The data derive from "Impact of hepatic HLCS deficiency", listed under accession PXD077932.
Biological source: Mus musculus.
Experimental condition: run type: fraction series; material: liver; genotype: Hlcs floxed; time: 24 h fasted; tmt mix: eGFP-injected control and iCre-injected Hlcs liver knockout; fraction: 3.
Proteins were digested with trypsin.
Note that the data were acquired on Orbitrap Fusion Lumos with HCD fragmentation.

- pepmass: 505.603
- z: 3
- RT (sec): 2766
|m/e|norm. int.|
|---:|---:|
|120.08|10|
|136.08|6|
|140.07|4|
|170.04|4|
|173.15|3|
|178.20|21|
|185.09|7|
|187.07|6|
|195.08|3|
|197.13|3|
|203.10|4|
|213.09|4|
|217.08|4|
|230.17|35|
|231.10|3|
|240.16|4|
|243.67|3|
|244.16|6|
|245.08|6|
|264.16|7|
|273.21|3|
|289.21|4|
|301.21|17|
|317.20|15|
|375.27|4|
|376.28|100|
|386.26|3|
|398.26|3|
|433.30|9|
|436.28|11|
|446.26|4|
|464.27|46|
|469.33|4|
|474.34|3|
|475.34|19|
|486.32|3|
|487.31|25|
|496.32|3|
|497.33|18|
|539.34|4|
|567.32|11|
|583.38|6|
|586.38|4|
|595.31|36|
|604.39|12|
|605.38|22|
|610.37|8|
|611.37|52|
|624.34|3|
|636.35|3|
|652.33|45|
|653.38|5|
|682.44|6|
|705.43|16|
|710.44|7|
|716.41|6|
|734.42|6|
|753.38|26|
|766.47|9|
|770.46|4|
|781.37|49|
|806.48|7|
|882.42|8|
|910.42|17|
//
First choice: [TMT6plex]-SFMGEETQK[TMT6plex] [0.99]
Modifications: a TMT 6/10/11-plex tag on the N-terminus and a TMT 6/10/11-plex tag on K9
Molecular formula: C60[13C]8H109N13[15N]2O21S
Monoisotopic mass: 1513.7852 Da
Share of listed intensity explained: 62%
Bond coverage: 7 of 8
Protein's organism: Mus musculus
Precursor neutral mass: 1513.787 Da
Ions assigned: 376.28 y1, 605.38 y3, 734.42 y4, 317.20 b1, 464.27 b2, 595.31 b3, 652.33 b4, 781.37 b5, 910.42 b6, 486.32 y2-H2O, 487.31 y2-NH3, 244.16 y2-NH3++, 716.41 y4-H2O, 446.26 b2-H2O, 289.21 a1, 436.28 a2, 567.32 a3, 624.34 a4, 753.38 a5, 882.42 a6, 187.07 int. GE, 203.10 int. ET-CO, 213.09 int. ET-H2O, 231.10 int. ET, 120.08 imm(F), 230.17 cleaved tag